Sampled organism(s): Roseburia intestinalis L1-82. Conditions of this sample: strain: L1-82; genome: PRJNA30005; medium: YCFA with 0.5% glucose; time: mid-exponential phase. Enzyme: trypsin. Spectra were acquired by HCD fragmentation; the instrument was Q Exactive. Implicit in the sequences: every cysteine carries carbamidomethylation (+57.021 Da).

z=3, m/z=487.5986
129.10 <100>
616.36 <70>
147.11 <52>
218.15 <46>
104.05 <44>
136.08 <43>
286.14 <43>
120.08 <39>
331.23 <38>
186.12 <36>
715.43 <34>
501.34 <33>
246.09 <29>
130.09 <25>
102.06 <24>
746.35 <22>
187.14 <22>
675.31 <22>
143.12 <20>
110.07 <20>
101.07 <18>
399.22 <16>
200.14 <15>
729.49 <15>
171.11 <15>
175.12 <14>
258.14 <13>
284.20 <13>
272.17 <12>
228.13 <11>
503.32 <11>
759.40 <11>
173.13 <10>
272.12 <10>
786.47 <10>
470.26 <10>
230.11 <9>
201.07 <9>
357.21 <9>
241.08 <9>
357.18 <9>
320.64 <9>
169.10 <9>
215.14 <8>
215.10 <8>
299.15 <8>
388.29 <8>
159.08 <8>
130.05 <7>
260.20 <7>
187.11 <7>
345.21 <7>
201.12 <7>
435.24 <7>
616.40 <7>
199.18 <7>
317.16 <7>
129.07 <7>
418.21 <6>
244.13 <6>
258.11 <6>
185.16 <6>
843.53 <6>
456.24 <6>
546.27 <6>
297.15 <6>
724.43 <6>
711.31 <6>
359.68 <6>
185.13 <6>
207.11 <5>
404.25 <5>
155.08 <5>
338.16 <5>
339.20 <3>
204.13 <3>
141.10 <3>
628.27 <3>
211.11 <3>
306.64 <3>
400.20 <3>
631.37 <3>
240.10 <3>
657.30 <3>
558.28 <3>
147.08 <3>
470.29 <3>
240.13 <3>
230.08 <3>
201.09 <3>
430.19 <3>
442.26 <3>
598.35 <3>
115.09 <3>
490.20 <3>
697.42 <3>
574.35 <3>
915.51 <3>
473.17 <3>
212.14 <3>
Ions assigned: 101.07 (imm. Q), 102.06 (imm. E), 104.05 (imm. M), 129.10 (y1-18), 130.09 (y1-17), 147.11 (y1), 169.10 (b2-17), 186.12 (b2), 200.14 (y2-18), 201.12 (y2-17), 218.15 (y2), 272.12 (internal VDG), 284.20 (internal GIL), 286.14 (internal AVD), 299.15 (b3-18), 317.16 (b3), 331.23 (y3), 338.16 (b6(2+)), 399.22 (internal DGIL), 400.20 (b4-18), 418.21 (b4), 430.19 (internal TQEA), 490.20 (internal MTQE), 501.34 (y5), 546.27 (b5), 598.35 (y6-18), 616.36 (y6), 657.30 (b6-18), 675.31 (b6), 697.42 (y7-18), 715.43 (y7), 746.35 (b7), 786.47 (y8), 915.51 (y9)
Best hit: GKMTQEAVDGILAK
Certainty: near certain
Mods: none
Calculated mass: 1459.7705 Da
Precursor error: +2.4 ppm
Share of listed intensity explained: 56%
Bonds covered: 11 of 13
Precursor neutral mass: 1459.774 Da
Residues whose order the peaks leave open: G1-K2, G10-I11